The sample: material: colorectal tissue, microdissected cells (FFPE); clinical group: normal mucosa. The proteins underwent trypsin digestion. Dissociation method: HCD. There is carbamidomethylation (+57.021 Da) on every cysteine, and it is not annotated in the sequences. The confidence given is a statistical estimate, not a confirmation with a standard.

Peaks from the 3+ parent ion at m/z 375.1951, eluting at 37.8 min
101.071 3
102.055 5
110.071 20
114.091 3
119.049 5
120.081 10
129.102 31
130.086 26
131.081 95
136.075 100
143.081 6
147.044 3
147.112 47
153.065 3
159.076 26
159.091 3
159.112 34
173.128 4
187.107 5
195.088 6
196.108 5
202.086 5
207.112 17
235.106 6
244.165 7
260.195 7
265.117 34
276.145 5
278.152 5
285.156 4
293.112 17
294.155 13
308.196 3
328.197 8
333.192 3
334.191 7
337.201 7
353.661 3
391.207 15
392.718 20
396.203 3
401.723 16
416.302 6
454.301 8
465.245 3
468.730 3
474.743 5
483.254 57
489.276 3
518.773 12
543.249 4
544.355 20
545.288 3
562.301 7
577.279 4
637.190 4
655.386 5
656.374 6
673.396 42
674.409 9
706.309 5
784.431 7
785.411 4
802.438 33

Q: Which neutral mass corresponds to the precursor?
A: Using (m/z − 1.00728) × 3, the mass is 1122.563 Da.

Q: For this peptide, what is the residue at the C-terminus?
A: It is lysine (K).

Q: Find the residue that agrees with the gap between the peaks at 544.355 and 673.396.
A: Observed difference: 129.041. Matching residue: glutamate (E). Residue mass: 129.043.

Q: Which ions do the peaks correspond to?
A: y(1) +K (147.112), y(2) +I (260.195), y(4) +QR (544.355), y(5) +E (673.396), y(5)++ (337.201), y(6) +E (802.438), y(6)++ (401.723), y(7)++ +Y (483.254), y(8)++ +A (518.773), b(2) +SA (159.076), y(1)-H2O (129.102), y(1)-NH3 (130.086), y(5)-H2O (655.386), y(5)-NH3 (656.374), y(5)-H2O++ (328.197), y(6)-H2O (784.431), y(6)-NH3 (785.411), y(6)-H2O++ (392.718), y(7)-NH3++ (474.743), a(2) (131.081), internal AY-CO (207.112), internal AY (235.106), internal YE-CO (265.117), internal YE (293.112), internal EEQR (543.249), imm Q (101.071), imm E (102.055), imm Y (136.075)

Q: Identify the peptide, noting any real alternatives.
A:
1. SAYEEQRIK [confident, 99%]

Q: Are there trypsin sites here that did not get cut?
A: The chain stayed uncut after R7, which makes 1.

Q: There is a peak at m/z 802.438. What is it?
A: That peak, m/z 802.438, is y(6): the last 6 residues (EEQRIK), charge 1+.